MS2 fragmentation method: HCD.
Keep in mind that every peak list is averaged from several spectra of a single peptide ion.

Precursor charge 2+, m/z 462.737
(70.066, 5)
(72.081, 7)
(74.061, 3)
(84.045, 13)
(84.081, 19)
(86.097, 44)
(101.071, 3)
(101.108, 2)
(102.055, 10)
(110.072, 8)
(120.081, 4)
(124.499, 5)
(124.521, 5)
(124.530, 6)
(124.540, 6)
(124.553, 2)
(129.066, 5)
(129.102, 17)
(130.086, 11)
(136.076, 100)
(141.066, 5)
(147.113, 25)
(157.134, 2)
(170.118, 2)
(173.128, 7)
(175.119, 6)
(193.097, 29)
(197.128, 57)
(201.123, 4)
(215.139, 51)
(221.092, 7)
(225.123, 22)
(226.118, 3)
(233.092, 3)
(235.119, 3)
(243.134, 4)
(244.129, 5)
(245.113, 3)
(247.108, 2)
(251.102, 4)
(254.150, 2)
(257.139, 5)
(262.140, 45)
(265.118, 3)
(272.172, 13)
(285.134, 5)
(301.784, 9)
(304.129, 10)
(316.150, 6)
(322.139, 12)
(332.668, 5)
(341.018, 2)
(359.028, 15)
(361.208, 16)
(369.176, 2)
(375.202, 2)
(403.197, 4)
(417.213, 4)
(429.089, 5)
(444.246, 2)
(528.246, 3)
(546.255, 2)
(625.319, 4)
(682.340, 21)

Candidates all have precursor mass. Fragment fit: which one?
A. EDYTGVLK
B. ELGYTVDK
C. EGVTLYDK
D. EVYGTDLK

The answer is B, ELGYTVDK. Count of matched b and y ions: 1 for A, 6 for B, 2 for C and 1 for D.

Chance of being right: 99%
Peaks accounted for: y1 147.113, y2 262.140, y3 361.208, y5 625.319, y6 682.340, b2 243.134, y1-H2O 129.102, y1-NH3 130.086, y2-H2O 244.129, y2-NH3 245.113, y4-H2O 444.246, y6-H2O^2 332.668, b2-H2O 225.123, b5-H2O 546.255, a1 102.055, a2 215.139, internal TV-CO 173.128, internal GY-CO 193.097, internal TV 201.123, internal GY 221.092, internal YT-H2O 247.108, internal YT 265.118, internal GYT-H2O 304.129, internal TVD 316.150, internal GYT 322.139, imm(V) 72.081, imm(T) 74.061, imm(E-H2O) 84.045, imm(K-NH3) 84.081, imm(L/I) 86.097, imm(K) 101.108, imm(Y) 136.076